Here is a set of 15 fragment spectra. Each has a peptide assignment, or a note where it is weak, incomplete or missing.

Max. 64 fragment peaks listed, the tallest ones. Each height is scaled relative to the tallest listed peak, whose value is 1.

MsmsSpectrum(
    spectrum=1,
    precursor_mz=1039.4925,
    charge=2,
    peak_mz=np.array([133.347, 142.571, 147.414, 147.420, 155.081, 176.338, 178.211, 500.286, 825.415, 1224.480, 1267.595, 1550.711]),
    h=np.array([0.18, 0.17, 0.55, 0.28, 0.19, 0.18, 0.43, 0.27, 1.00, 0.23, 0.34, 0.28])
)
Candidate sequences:
* GPYPLPGEPETDPFTDFAK - 0.60
Assignments: 155.081: b2; 825.415: y7; 1267.595: y11; 1550.711: y14

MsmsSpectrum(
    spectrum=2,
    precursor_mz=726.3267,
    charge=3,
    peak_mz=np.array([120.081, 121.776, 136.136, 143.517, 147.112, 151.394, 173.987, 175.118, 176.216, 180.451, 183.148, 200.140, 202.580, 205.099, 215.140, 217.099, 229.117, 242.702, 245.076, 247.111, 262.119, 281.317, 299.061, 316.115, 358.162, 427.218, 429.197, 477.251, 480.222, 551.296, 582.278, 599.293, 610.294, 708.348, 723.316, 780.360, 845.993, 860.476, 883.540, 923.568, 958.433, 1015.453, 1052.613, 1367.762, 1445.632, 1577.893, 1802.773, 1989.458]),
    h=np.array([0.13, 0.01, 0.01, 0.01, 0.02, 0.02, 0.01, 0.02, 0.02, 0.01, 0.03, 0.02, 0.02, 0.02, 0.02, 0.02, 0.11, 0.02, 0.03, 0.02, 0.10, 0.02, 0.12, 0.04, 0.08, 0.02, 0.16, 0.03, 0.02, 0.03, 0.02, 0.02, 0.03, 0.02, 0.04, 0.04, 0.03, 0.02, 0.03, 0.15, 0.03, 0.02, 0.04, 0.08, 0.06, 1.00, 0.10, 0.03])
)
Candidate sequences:
* FNLDEIEENSYREFEDK - 0.90
Chemical formula: C95H137N23O36
Backbone bonds with an ion: 6 of 16
Species: Trichoplusia ni
Assignments: 120.081: immonium F; 147.112: y1; 262.119: b2; 723.316: y11++; 958.433: b15++; 1015.453: y16++; 1445.632: y11; 1802.773: y14

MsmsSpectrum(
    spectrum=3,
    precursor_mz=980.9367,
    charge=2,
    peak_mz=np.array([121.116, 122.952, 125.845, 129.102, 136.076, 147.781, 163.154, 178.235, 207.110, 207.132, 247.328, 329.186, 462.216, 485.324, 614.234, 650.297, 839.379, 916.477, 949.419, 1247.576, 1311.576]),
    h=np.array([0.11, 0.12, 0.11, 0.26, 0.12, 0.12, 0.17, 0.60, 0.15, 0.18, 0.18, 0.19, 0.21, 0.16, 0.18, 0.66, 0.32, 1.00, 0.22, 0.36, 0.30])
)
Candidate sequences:
* KFMQDPM[+15.9949]EVYVDDEAK - 0.60
Assignments: 129.102: y1-H2O; 136.076: immonium Y; 329.186: y3-H2O; 462.216: y4; 650.297: b5; 839.379: y7; 1247.576: y11-CH4SO; 1311.576: y11

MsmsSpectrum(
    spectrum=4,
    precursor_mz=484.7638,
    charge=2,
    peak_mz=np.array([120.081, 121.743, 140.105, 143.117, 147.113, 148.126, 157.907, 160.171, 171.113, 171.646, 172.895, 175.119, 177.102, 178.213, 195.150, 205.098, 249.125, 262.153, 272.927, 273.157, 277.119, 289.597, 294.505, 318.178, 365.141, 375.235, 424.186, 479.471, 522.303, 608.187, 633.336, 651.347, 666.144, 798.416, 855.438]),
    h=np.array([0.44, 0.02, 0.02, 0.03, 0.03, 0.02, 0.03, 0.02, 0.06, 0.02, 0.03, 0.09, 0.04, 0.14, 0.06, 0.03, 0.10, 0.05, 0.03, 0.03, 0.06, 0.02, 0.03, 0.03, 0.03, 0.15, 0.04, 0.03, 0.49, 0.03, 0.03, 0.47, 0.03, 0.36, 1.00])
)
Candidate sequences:
* LGFEFISR - 0.99
Chemical formula: C46H69N11O12
Backbone bonds with an ion: 7 of 7
Species: Trichoplusia ni
Assignments: 120.081: immonium F; 143.117: a2; 171.113: b2; 175.119: y1; 177.102: int. GF-CO; 205.098: int. GF; 249.125: int. FE-CO; 262.153: y2; 277.119: int. FE; 318.178: b3; 375.235: y3; 424.186: int. FEF; 522.303: y4; 633.336: y5-H2O; 651.347: y5; 798.416: y6; 855.438: y7

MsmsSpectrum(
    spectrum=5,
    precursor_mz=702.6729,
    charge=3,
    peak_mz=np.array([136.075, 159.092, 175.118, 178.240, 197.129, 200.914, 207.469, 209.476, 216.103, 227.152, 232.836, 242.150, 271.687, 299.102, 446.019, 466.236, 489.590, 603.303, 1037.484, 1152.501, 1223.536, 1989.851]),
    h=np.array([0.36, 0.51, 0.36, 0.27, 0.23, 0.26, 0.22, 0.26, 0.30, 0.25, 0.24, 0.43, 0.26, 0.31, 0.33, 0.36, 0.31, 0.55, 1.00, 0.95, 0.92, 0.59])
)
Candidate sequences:
* WEGGVLGALADGYDVHYGAR - 0.90
Chemical formula: C95H136N26O29
Backbone bonds with an ion: 6 of 19
Species: Spodoptera frugiperda
Assignments: 136.075: immonium Y; 159.092: immonium W; 175.118: y1; 242.150: int. LGA; 466.236: y4; 603.303: y5; 1037.484: y9; 1152.501: y10; 1223.536: y11

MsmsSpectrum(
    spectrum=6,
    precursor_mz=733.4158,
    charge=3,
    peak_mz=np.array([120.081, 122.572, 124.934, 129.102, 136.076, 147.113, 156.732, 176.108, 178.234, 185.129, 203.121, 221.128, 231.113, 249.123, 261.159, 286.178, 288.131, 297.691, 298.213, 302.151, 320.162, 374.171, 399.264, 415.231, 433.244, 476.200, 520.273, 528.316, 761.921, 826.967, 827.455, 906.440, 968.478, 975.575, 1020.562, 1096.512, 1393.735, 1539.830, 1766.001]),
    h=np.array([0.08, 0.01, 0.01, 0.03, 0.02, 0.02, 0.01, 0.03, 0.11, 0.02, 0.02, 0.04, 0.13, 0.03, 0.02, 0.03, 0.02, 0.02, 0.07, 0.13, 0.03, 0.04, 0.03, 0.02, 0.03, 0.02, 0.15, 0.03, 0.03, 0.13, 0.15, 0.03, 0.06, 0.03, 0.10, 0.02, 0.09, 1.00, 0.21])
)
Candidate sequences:
* FTALLLPSGTHRITGLPFEK - 0.90
Chemical formula: C103H164N26O27
Backbone bonds with an ion: 7 of 19
Species: Trichoplusia ni
Assignments: 120.081: immonium F; 129.102: y1-H2O; 147.113: y1; 185.129: int. AL; 221.128: a2; 231.113: b2-H2O; 249.123: b2; 286.178: int. TAL; 298.213: int. ALL; 302.151: b3-H2O; 320.162: b3; 374.171: int. PFE; 399.264: int. TALL; 415.231: b4-H2O; 433.244: b4; 520.273: y4; 528.316: b5-H2O; 826.967: y15++; 975.575: y18++; 1539.830: y14; 1766.001: y16

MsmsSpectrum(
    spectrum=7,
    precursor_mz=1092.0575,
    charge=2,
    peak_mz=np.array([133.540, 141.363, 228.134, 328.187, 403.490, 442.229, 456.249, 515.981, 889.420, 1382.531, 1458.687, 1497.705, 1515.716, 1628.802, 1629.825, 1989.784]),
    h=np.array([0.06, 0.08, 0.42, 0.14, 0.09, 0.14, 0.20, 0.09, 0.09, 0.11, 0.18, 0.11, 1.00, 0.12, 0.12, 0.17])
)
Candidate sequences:
* LNIDVIGPDEEVNIEDVTAK - 0.90
Chemical formula: C94H155N23O36
Backbone bonds with an ion: 5 of 19
Species: Trichoplusia ni
Assignments: 228.134: b2; 328.187: int. IDV; 442.229: int. NIDV; 456.249: b4; 1458.687: y13; 1497.705: y14-H2O; 1515.716: y14; 1628.802: y15

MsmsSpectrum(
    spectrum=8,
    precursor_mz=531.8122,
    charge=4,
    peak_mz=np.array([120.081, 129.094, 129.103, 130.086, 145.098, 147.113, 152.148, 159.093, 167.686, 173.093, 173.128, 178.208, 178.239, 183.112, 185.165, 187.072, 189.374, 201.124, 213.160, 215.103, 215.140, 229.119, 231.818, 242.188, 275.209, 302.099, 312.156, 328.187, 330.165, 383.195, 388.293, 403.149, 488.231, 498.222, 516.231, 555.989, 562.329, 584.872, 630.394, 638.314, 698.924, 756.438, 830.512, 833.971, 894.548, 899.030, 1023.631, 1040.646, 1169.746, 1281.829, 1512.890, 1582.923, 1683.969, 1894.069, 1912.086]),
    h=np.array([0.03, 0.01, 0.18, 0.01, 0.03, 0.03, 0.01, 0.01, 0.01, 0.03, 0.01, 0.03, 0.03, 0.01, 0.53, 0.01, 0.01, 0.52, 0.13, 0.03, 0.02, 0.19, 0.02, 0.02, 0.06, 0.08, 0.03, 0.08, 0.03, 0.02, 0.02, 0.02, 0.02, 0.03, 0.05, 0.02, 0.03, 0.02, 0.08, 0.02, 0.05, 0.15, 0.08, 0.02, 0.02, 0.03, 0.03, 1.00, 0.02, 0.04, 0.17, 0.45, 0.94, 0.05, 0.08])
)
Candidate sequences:
* LVDLTADDLKPLTVNQIKK - 0.99
Chemical formula: C95H166N24O30
Backbone bonds with an ion: 14 of 18
Assignments: 129.103: y1-H2O; 130.086: y1-NH3; 145.098: int. TA-CO; 147.113: y1; 173.093: int. TA; 173.128: int. TV-CO; 183.112: int. TV-H2O; 185.165: a2; 187.072: int. AD; 201.124: int. TV; 213.160: b2; 215.103: int. VD; 215.140: int. LT; 229.119: int. DL; 242.188: int. LK; 275.209: y2; 302.099: int. ADD; 312.156: int. DLT-H2O; 328.187: b3; 330.165: int. DLT; 388.293: y3; 403.149: int. TADD; 584.872: y10++; 630.394: y5; 698.924: y12++; 756.438: y13++; 830.512: y7; 833.971: y15-NH3++; 899.030: y16++; 1023.631: y9-NH3; 1040.646: y9; 1281.829: y11; 1582.923: y14; 1683.969: y15; 1894.069: y17-H2O; 1912.086: y17

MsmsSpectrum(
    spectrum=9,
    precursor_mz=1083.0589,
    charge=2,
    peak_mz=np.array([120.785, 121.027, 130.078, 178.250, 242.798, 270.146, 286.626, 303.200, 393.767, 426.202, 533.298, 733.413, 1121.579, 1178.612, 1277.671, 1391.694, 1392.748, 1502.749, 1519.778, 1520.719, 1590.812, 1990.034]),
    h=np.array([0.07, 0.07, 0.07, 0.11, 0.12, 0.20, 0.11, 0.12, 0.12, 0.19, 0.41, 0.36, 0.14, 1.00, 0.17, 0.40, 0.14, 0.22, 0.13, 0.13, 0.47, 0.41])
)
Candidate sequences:
* SSLSSIAQNVGGSLMSIGSIEK - 0.90
Chemical formula: C90H157N25O34S
Backbone bonds with an ion: 8 of 21
Assignments: 270.146: b3-H2O; 533.298: y5; 733.413: y7; 1121.579: y11; 1178.612: y12; 1277.671: y13; 1391.694: y14; 1502.749: y15-NH3; 1519.778: y15; 1590.812: y16

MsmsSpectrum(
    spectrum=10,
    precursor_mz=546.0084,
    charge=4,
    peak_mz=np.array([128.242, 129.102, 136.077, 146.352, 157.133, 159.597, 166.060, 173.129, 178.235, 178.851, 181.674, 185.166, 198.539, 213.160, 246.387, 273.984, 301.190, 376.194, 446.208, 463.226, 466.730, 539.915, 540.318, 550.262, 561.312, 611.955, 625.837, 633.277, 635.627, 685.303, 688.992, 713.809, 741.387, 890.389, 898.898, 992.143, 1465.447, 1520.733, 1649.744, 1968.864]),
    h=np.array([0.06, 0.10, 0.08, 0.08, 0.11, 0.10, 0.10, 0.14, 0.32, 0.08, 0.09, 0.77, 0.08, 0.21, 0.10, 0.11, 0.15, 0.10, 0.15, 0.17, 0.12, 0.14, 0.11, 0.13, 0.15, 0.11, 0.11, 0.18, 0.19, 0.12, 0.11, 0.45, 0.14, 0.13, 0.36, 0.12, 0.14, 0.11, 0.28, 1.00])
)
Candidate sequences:
* VLATM[+15.9949]TSREEDNQEEERK - 0.90
Chemical formula: C86H145N27O37S
Backbone bonds with an ion: 5 of 17
Species: Trichoplusia ni
Assignments: 129.102: y1-H2O; 185.166: a2; 213.160: b2; 466.730: y7++; 633.277: y15+++; 890.389: y14-NH3++; 898.898: y14++; 1649.744: y13; 1968.864: y16

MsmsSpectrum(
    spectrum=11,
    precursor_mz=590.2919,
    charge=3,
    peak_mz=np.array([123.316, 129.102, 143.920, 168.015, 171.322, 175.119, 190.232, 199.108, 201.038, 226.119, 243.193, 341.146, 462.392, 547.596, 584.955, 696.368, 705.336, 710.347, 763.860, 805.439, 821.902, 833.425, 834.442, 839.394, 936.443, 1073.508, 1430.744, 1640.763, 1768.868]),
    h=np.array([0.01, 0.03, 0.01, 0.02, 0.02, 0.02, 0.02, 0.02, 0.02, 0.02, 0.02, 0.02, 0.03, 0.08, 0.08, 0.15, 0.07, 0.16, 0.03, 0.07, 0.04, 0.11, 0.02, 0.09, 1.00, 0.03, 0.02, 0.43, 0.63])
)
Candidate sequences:
* KPQDNLHPEGEFTTR - 0.90
Chemical formula: C76H117N23O26
Backbone bonds with an ion: 6 of 14
Species: Trichoplusia ni
Assignments: 175.119: y1; 226.119: b4-H2O++; 341.146: int. PQD; 547.596: y14+++; 696.368: b6; 705.336: int. PQDNLH; 710.347: y6; 833.425: b7; 839.394: y7; 936.443: y8; 1073.508: y9; 1640.763: y14; 1768.868: precursor

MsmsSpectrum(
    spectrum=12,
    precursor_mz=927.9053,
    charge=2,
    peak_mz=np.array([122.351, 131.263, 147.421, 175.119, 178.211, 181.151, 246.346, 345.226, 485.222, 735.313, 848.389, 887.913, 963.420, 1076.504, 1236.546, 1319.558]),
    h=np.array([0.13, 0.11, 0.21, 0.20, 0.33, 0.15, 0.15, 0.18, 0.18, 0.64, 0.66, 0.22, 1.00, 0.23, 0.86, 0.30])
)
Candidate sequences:
* LTEQM[+15.9949]C[+57.0215]IDIC[+57.0215]DDAVR - 0.99
Chemical formula: C73H123N21O29S3
Backbone bonds with an ion: 7 of 14
Assignments: 175.119: y1; 345.226: y3; 735.313: y6; 848.389: y7; 963.420: y8; 1076.504: y9; 1236.546: y10

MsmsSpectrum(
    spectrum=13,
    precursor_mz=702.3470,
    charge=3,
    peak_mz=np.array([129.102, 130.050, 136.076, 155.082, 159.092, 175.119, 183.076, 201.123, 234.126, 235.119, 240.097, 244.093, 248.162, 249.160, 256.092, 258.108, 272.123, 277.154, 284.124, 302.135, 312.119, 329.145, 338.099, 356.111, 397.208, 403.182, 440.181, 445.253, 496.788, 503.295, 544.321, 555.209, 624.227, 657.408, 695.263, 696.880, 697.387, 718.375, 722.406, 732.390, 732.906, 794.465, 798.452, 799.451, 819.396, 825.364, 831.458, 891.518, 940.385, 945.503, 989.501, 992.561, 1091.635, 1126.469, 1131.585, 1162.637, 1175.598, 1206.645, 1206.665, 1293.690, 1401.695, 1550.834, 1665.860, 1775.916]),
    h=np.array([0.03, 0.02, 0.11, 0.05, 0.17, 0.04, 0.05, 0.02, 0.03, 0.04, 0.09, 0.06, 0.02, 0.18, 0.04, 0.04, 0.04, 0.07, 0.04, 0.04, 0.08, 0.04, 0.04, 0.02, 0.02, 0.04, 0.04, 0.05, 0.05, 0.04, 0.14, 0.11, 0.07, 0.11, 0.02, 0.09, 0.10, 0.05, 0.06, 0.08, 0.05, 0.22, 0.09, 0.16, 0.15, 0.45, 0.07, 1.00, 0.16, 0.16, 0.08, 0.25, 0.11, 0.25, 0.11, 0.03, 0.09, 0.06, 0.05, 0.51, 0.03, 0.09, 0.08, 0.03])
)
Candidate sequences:
* [-17.0265]-QAEQDSAVSDVTPHIVNVGR - 0.99
Chemical formula: C88H141N27O33
Backbone bonds with an ion: 15 of 19
Species: Trichoplusia ni
Assignments: 155.082: a2; 175.119: y1; 183.076: b2; 201.123: int. VT; 235.119: int. PH; 240.097: int. EQ-H2O; 244.093: int. QD; 258.108: int. EQ; 284.124: a3; 302.135: int. VSD; 312.119: b3; 329.145: int. AEQ; 403.182: int. SDVT; 440.181: b4; 445.253: y4; 496.788: y9++; 544.321: y5; 555.209: b5; 624.227: b6-H2O; 657.408: y6; 695.263: b7-H2O; 696.880: y13++; 697.387: y13++ isotope; 794.465: y7; 891.518: y8; 992.561: y9; 1091.635: y10; 1206.665: y11; 1293.690: y12; 1550.834: y15; 1665.860: y16; 1775.916: y17-H2O

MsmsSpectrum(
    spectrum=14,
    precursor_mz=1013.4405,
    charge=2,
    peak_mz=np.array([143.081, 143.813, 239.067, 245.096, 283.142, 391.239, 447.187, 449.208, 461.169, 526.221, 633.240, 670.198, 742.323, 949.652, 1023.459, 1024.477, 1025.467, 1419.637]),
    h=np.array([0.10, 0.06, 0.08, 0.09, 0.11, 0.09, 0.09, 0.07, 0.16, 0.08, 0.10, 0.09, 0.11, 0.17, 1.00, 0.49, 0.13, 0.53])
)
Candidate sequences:
* AAASQNPM[+15.9949]TDPGMMTDMLK - 0.60
Assignments: 143.081: b2; 245.096: int. PM[+15.9949]; 283.142: b4-H2O; 391.239: y3; 461.169: int. PM[+15.9949]TD; 526.221: b6-NH3; 633.240: int. PGMMTD; 742.323: y13++; 1023.459: y9; 1419.637: y13-CH4SO

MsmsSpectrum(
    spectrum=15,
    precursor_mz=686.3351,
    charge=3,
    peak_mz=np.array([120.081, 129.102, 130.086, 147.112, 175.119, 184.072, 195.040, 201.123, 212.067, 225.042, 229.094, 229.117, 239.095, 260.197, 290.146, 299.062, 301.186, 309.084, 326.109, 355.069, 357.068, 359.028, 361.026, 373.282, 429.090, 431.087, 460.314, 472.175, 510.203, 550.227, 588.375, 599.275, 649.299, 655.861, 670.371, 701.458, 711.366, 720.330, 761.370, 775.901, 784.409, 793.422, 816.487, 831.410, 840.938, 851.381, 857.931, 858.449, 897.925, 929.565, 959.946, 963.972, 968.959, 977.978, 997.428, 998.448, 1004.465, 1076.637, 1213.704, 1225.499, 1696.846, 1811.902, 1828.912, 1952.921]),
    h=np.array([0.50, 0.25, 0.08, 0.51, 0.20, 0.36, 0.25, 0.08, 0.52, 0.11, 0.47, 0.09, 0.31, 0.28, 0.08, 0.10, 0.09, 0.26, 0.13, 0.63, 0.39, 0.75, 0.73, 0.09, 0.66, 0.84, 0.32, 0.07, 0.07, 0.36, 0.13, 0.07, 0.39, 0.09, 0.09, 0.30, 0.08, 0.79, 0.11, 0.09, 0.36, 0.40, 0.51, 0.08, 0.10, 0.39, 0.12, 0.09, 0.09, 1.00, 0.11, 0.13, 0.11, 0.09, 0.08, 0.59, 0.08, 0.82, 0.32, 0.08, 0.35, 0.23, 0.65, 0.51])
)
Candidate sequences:
* NNNEEENHFLDLQSLIK - 0.99
Chemical formula: C88H137N25O32
Backbone bonds with an ion: 13 of 16
Species: Trichoplusia ni
Assignments: 120.081: immonium F; 129.102: y1-H2O; 130.086: y1-NH3; 147.112: y1; 201.123: int. SL; 212.067: b2-NH3; 229.094: b2; 229.117: int. LD; 260.197: y2; 326.109: b3-NH3; 373.282: y3; 460.314: y4; 472.175: b4; 588.375: y5; 655.861: y11-NH3++; 701.458: y6; 784.409: y13-H2O++; 793.422: y13++; 816.487: y7; 857.931: y14++; 929.565: y8; 1076.637: y9; 1213.704: y10; 1696.846: y14-H2O; 1811.902: y15-NH3; 1828.912: y15

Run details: The study's record names Spodoptera frugiperda and Trichoplusia ni. Proteins were digested with trypsin. Where isotope peaks gave a fragment's charge, it was converted to its singly charged m/z.